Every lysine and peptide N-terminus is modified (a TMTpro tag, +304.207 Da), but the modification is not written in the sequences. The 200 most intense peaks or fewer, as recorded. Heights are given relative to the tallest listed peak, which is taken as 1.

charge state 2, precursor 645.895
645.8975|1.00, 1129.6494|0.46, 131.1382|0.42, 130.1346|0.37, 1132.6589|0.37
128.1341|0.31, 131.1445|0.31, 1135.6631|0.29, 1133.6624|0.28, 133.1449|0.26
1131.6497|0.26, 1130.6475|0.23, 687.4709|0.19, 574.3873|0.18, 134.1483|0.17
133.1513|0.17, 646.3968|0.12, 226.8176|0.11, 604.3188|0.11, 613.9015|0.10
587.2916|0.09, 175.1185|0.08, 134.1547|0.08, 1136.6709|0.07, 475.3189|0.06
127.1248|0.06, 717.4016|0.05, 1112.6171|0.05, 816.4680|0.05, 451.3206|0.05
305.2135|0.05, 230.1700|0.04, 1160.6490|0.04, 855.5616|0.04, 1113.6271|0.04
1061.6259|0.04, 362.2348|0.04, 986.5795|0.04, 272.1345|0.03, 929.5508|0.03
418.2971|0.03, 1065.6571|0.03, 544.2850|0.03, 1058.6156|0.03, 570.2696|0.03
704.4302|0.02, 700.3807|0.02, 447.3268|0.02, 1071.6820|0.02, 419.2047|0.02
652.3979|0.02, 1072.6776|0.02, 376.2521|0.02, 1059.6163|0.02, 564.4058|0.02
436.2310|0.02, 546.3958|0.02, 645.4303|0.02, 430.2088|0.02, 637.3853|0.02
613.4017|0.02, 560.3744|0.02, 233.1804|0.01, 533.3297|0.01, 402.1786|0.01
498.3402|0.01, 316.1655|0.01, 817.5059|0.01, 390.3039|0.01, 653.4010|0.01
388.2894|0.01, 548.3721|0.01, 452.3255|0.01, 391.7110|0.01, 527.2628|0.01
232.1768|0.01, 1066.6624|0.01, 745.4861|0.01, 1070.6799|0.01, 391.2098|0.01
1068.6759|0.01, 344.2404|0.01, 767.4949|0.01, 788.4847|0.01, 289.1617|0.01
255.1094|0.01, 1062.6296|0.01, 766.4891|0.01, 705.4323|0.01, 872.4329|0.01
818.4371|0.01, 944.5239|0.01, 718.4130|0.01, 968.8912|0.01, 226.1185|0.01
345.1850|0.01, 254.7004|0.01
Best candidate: GLVIPAFNR
Assignment confidence: firm, 99%
Runners-up: none
Mods: only the fixed ones; Molecular formula: C54[13C]7H100N14[15N]2O14; Explained intensity: 58%; Bonds covered: 7 of 8
Marked peaks: 127.1248 -> reporter | 128.1341 -> reporter | 130.1346 -> reporter | 131.1382 -> reporter | 131.1445 -> reporter | 133.1449 -> reporter | 133.1513 -> reporter | 134.1483 -> reporter | 134.1547 -> reporter | 175.1185 -> y1 | 272.1345 -> y2-NH3 | 289.1617 -> y2 | 305.2135 -> cleaved tag | 316.1655 -> internal PAF | 362.2348 -> b1 | 419.2047 -> y3-NH3 | 430.2088 -> internal PAFN | 436.2310 -> y3 | 447.3268 -> a2 | 475.3189 -> b2 | 546.3958 -> a3 | 574.3873 -> b3 | 587.2916 -> y5-NH3 | 604.3188 -> y5 | 637.3853 -> precursor-NH3 2+ | 645.8975 -> precursor 2+ | 646.3968 -> precursor 2+ iso1 | 687.4709 -> b4 | 700.3807 -> y6-NH3 | 717.4016 -> y6 | 816.4680 -> y7 | 855.5616 -> b6 | 929.5508 -> y8

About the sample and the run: The digesting enzyme was trypsin. The mass spectrometer used for acquisition was Orbitrap Fusion Lumos.